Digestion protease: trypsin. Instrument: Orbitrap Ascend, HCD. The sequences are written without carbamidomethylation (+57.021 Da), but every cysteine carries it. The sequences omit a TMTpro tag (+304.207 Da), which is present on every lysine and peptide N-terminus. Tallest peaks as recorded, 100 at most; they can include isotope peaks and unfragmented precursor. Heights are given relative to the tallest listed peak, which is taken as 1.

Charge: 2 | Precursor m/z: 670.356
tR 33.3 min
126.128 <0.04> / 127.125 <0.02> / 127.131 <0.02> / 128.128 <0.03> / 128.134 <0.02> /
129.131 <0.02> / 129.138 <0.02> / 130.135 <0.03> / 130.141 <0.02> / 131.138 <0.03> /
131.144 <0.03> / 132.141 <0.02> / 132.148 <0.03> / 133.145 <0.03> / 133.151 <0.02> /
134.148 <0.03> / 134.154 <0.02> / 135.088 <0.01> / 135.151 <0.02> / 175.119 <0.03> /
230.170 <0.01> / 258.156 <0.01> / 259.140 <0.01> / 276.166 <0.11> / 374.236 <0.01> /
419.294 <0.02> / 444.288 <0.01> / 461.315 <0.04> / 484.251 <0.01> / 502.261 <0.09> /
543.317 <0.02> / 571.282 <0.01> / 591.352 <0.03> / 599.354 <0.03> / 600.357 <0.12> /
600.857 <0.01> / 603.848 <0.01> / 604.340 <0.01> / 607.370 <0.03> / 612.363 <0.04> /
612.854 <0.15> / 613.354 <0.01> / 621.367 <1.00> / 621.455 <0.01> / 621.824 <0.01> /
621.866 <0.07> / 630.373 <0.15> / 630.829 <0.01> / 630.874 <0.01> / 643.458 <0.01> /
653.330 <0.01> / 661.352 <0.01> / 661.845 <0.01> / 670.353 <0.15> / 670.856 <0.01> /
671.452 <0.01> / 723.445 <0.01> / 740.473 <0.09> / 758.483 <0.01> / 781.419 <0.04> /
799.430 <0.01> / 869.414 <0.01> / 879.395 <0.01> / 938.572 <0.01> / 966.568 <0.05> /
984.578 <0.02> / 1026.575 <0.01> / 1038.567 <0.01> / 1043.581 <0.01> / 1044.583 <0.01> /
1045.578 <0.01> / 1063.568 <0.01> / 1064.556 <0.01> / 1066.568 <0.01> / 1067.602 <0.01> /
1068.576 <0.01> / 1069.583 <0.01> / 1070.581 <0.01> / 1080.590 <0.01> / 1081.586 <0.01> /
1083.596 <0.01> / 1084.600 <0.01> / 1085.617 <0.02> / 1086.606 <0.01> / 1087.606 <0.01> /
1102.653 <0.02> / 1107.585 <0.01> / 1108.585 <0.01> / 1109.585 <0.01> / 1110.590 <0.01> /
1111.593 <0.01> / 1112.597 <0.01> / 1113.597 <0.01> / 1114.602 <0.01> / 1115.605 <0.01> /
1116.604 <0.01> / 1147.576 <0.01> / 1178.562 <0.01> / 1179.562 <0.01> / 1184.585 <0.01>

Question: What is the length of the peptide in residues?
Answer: 8 residues in total.

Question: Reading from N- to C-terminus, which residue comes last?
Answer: That is arginine (R).

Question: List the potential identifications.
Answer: RPLS(ph)PETR (confidence 0.98)

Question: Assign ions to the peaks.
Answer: 175.12 -> y1 | 276.17 -> y2 | 502.26 -> y4 | 879.40 -> y7 | 461.32 -> b1 | 258.16 -> y2-H2O | 259.14 -> y2-NH3 | 484.25 -> y4-H2O | 571.28 -> y5-H3PO4 | 781.42 -> y7-H3PO4 | 740.47 -> b4-H3PO4 | 966.57 -> b6-H3PO4 | 1147.58 -> b7-H2O | 643.46 -> a3 | 621.37 -> prec-H3PO4++ | 661.35 -> prec-H2O++ | 661.85 -> prec-NH3++ | 670.35 -> prec++ | 126.13 -> tag reporter | 127.13 -> tag reporter | 127.13 -> tag reporter | 128.13 -> tag reporter | 128.13 -> tag reporter | 129.13 -> tag reporter | 129.14 -> tag reporter | 130.14 -> tag reporter | 130.14 -> tag reporter | 131.14 -> tag reporter | 131.14 -> tag reporter | 132.14 -> tag reporter | 132.15 -> tag reporter | 133.15 -> tag reporter | 133.15 -> tag reporter | 134.15 -> tag reporter | 134.15 -> tag reporter | 135.15 -> tag reporter | 621.87 -> prec-H3PO4++ isotope | 670.86 -> prec++ isotope

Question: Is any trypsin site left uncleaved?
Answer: No, none.

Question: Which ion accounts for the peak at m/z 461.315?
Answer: m/z 461.315 is due to b1, that is, the first residue (R), charge 1+.